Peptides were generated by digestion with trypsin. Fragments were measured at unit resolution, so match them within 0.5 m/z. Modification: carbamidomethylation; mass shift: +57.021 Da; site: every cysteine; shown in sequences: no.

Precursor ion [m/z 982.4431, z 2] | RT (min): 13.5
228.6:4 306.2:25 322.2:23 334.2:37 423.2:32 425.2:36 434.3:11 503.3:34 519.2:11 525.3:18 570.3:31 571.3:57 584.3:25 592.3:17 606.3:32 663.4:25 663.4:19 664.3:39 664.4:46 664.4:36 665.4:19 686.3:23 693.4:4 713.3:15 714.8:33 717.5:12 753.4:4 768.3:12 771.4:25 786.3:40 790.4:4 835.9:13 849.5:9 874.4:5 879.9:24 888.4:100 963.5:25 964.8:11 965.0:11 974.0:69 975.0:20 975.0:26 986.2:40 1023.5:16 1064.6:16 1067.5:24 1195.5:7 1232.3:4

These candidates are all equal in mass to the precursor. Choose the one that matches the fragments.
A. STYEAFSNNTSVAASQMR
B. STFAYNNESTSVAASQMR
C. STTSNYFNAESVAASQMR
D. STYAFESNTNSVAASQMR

(D)
Matches (b and y ions) = 8 for A, 8 for B, 8 for C and 12 for D.

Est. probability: 99%
Annotation:
  306.2 y2
  334.2 b3-H2O
  423.2 b4
  434.3 y3
  503.3 y4-H2O
  570.3 b5
  592.3 y5
  663.4 y6
  768.3 b7-H2O
  771.4 y14++
  786.3 b7
  849.5 y8
  888.4 y16++
  963.5 y9
  1064.6 y10